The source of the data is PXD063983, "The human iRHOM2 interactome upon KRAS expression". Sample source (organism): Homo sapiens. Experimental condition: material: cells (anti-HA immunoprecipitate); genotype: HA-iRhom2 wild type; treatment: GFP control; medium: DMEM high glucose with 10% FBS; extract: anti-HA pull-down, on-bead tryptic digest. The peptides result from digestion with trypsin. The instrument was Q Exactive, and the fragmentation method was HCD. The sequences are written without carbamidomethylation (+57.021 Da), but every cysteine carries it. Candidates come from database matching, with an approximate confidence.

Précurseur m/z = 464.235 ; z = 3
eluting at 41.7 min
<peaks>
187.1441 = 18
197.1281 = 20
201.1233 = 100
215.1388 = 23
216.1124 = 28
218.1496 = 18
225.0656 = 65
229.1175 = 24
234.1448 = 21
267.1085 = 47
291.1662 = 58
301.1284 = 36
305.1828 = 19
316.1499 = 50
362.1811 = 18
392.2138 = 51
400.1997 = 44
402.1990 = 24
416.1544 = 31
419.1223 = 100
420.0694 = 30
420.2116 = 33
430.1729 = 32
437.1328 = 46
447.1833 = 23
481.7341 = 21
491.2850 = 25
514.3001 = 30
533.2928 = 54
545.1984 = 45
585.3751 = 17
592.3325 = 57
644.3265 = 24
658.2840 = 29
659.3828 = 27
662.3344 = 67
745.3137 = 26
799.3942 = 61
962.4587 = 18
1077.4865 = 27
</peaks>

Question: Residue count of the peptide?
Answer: Number of residues: 12.

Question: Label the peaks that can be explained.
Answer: 234.1448 [y2 +SK], 291.1662 [y3 +G], 420.2116 [y4 +E], 533.2928 [y5 +I], 662.3344 [y6 +E], 799.3942 [y7 +H], 400.1997 [y7++], 962.4587 [y8 +Y], 481.7341 [y8++], 1077.4865 [y9 +D], 201.1233 [b2 +IS], 402.1990 [y4-H2O], 644.3265 [y6-H2O], 316.1499 [int. SLD], 416.1544 [int. DYH], 430.1729 [int. YHE], 545.1984 [int. DYHE]

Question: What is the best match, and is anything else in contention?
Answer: ISLDYHEIEGSK
P(correct): 0.99

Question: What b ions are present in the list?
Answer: b2.